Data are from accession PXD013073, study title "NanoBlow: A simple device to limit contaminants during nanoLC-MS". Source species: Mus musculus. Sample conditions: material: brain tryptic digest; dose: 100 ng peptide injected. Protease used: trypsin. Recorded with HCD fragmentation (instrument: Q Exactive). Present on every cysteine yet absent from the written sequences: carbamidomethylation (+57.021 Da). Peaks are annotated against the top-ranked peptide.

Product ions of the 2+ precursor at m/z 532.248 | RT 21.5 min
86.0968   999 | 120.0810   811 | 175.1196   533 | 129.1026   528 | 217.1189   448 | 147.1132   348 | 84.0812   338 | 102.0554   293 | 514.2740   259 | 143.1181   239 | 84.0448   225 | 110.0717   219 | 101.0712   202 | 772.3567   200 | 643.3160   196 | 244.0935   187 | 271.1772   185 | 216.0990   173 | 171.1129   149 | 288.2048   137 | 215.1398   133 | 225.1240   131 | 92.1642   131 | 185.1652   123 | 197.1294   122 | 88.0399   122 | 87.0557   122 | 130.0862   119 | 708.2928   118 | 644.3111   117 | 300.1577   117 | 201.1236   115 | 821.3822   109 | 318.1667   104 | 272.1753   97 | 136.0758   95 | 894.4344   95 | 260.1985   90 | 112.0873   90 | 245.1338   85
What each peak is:
| m/z | ion |
|---|---|
| 84.0448 | E-18 immonium |
| 102.0554 | E immonium |
| 112.0873 | R-17 immonium |
| 120.0810 | F immonium |
| 175.1196 | y1 |
| 244.0935 | int(EGG) |
| 272.1753 | y2 |
| 514.2740 | y6 |
| 643.3160 | y7 |
| 772.3567 | y8 |
First choice: SGFEEGGAGPR
Confidence: confident
Intensity explained: 32%
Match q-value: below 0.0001
Species: Mus musculus